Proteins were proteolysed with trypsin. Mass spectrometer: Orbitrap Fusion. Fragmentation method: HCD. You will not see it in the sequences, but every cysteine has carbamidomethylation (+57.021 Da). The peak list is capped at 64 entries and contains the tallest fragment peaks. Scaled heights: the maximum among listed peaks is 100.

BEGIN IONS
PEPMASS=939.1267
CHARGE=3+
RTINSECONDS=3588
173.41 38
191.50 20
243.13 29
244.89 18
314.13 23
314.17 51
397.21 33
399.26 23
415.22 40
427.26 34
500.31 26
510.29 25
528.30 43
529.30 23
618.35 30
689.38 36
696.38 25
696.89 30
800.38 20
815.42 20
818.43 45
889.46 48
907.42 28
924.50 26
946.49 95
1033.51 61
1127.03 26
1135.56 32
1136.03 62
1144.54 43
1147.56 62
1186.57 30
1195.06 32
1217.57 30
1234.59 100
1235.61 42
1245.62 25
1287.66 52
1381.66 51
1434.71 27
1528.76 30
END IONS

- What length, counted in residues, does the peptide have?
  Residue count: 27.

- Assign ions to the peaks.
  y6	618.35
y7 +A	689.38
y8 +E	818.43
y9 +A	889.46
y10 +G	946.49
y11 +S	1033.51
y12 +N	1147.56
y13 +S	1234.59
y14 +F	1381.66
y15 +F	1528.76
y22++	1144.54
y23++ +T	1195.06
b2 +LE	243.13
b3 +A	314.17
b4 +I	427.26
b5 +T	528.30
b9	924.50
b12 +DTF	1287.66
b13 +F	1434.71
y13-NH3	1217.57
y22-H2O++	1135.56
y22-NH3++	1136.03
y23-NH3++	1186.57
b5-H2O	510.29
a5	500.31
int PEGI	397.21
int EAIT	415.22

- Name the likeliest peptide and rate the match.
  LEAITPEGIDTFFFSNSGAEATEAAVK
Confidence: near certain